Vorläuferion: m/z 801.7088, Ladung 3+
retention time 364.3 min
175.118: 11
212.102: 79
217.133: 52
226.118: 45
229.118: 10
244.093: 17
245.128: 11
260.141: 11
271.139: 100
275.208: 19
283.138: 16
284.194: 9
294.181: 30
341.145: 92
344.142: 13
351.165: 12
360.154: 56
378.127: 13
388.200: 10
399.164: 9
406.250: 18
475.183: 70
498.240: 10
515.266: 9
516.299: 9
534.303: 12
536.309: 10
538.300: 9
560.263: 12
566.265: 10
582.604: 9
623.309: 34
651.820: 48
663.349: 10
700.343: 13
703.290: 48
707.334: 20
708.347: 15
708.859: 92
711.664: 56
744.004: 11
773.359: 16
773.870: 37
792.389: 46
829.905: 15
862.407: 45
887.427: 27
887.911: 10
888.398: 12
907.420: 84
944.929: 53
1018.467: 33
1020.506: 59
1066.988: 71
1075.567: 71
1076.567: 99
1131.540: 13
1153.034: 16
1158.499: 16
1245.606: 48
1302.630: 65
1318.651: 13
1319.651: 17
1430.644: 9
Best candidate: VGNPFDDIDQGPQIDEEQMKK (0.99)
Error: -0.6 ppm; Backbone bonds with an ion: 15 of 20; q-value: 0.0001; From protein: Aldehyde dehydrogenase domain-containing protein (TRIADDRAFT_37388, B3RSM9); Measured neutral mass: 2402.105 Da; Residues the ladder does not order: V1-N3, D9-Q10, P12-Q13
Peak labels:
  212.102 internal NP
  217.133 internal PF-CO
  226.118 internal PQ
  229.118 internal DI
  244.093 internal DQ
  245.128 internal PF
  260.141 internal MK
  271.139 b3
  275.208 y2
  283.138 internal QGP
  344.142 internal DDI
  351.165 b4-NH3
  360.154 internal PFD
  378.127 internal FDD
  388.200 internal QMK
  406.250 y3
  475.183 internal PFDD
  498.240 b5-NH3
  515.266 b5
  516.299 y4-H2O
  534.303 y4
  566.265 y9-NH3 2+
  623.309 y10 2+
  651.820 y11 2+
  663.349 y5
  703.290 internal PFDDID
  707.334 y12-NH3 2+
  711.664 y18 3+
  773.359 y13 2+
  792.389 y6
  829.905 y14 2+
  887.427 y15 2+
  907.420 y7
  944.929 y16 2+
  1018.467 y17 2+
  1020.506 y8
  1066.988 y18 2+
  1131.540 y9-NH3
  1158.499 b11
  1245.606 y10
  1302.630 y11

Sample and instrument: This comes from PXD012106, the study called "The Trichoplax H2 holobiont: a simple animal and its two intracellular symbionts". The specimen is from Trichoplax sp. H2. Sample details: material: whole animals. Proteolysis: trypsin. Instrument = Q Exactive; fragmentation = HCD.